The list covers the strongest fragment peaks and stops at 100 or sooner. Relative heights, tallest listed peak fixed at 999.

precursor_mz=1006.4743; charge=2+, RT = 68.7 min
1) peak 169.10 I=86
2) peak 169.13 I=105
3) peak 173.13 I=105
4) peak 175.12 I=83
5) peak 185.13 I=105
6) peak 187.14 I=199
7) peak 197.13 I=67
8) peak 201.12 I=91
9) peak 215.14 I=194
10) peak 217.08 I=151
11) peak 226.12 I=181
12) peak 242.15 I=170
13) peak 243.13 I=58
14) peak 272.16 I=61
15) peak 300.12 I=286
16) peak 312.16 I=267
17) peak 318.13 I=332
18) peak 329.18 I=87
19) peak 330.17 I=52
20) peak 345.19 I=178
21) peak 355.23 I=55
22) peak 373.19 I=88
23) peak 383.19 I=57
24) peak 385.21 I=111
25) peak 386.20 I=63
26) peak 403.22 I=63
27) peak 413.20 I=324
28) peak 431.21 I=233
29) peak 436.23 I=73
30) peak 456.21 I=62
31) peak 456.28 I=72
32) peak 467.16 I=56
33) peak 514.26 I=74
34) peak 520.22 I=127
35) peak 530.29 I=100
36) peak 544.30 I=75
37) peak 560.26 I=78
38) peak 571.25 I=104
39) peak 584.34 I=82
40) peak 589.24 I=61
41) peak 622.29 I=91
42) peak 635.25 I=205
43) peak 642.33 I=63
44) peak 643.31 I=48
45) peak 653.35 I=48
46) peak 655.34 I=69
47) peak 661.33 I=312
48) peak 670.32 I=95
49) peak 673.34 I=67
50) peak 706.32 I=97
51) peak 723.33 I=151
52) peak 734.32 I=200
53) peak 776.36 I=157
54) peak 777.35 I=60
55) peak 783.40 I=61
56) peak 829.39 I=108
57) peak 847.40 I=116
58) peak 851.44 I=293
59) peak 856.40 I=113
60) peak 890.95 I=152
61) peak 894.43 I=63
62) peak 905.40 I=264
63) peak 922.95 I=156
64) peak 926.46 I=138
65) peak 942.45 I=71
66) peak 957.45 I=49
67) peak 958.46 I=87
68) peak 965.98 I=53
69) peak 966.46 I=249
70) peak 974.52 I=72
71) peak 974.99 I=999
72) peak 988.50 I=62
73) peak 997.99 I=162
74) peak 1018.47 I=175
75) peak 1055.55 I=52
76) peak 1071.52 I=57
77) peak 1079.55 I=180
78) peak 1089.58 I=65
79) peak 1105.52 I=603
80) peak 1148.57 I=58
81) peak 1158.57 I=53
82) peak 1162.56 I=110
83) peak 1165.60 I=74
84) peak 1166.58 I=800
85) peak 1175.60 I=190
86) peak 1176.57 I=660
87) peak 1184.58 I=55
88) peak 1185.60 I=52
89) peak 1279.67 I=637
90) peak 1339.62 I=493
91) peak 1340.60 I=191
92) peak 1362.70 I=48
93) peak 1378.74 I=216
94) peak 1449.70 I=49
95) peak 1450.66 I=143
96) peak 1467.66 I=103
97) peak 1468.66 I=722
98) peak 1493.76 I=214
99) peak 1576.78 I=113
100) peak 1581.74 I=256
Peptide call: TDTLIEYASLEDFQNSR(+10)
Assignment confidence: 0.99
Alternative assignments: none
Elemental formula: C80[13C]6H132N18[15N]4O33
Calculated monoisotopic mass: 2010.9410 Da
Backbone bonds with an ion: 15 of 16
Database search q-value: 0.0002
From protein: Adhesion G protein-coupled receptor L2 (ADGRL2, O95490)
Residues: 180-196
Observed mass: 2010.934 Da
Assigned peaks: 185.13 = y1 +R(+10), 272.16 = y2 +S, 386.20 = y3 +N, 514.26 = y4 +Q, 661.33 = y5 +F, 776.36 = y6 +D, 905.40 = y7 +E, 1018.47 = y8 +L, 1105.52 = y9 +S, 1176.57 = y10 +A, 1339.62 = y11 +Y, 670.32 = y11^2, 1468.66 = y12 +E, 1581.74 = y13 +I, 217.08 = b2 +TD, 318.13 = b3 +T, 431.21 = b4 +L, 544.30 = b5 +I, 673.34 = b6 +E, 1450.66 = y12-H2O, 300.12 = b3-H2O, 413.20 = b4-H2O, 655.34 = b6-H2O, 403.22 = a4, 312.16 = int(DTL-H2O), 330.17 = int(DTL)

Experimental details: Source species: Homo sapiens. Experimental condition: strain: HAP1; material: cells; dose: 5 µM; time: 4 hours; extract: diGly (ubiquitin remnant) peptide enrichment. Protease for the digest: trypsin. For these measurements the instrument was Q Exactive Plus and fragmentation was done by HCD.